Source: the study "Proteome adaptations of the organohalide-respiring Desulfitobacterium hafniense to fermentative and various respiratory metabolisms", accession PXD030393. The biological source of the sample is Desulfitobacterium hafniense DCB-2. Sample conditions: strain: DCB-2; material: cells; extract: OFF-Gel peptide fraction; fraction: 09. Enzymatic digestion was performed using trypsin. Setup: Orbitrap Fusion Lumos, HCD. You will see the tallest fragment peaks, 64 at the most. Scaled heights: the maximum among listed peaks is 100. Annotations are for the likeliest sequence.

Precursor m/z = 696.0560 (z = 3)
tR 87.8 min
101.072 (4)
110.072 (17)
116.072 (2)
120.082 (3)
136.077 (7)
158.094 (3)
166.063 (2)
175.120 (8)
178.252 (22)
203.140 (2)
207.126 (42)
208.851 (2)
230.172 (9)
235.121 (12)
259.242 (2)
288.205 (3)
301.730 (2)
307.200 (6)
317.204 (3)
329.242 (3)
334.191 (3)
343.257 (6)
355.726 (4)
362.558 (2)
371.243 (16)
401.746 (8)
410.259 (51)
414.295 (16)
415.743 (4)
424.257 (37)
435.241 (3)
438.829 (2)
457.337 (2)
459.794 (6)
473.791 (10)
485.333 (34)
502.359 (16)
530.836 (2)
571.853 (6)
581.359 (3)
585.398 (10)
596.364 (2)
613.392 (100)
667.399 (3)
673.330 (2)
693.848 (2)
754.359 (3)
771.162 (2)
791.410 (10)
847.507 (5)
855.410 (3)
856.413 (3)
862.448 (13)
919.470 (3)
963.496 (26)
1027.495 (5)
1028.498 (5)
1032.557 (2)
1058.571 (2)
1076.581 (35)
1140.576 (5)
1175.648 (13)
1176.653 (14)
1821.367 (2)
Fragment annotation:
- 175.12: y1
- 288.21: y2
- 435.24: y3
- 754.36: y6
- 855.41: y7
- 1027.50: y9
- 1140.58: y10
- 343.26: b1
- 414.30: b2
- 485.33: b3
- 613.39: b4
- 847.51: b6
- 424.26: b6++
- 473.79: b7++
- 158.09: y1-NH3
- 371.24: y3-CH4SO
- 791.41: y7-CH4SO
- 862.45: y8-CH4SO
- 963.50: y9-CH4SO
- 1076.58: y10-CH4SO
- 1175.65: y11-CH4SO
- 596.36: b4-NH3
- 415.74: b6-NH3++
- 571.85: b9-H2O++
- 457.34: a3
- 585.40: a4
- 207.13: int. PH-CO
- 235.12: int. PH
- 334.19: int. PHV
- 101.07: imm Q
- 110.07: imm H
- 120.08: imm F
- 230.17: intact tag
- 856.41: y7 iso1
- 1028.50: y9 iso1
- 1176.65: y11-CH4SO iso1
Best match: [+229.1629]-LAAQPHVITATFGDM[+15.9949]IR
Estimated confidence: 0.99
Modified residues: a TMT 6/10/11-plex tag on the N-terminus and oxidation on M15
Calculated monoisotopic mass: 2085.1244 Da
Backbone bonds with an ion: 12 of 16
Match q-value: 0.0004
Protein's organism: Desulfitobacterium hafniense
Neutral mass: 2085.146 Da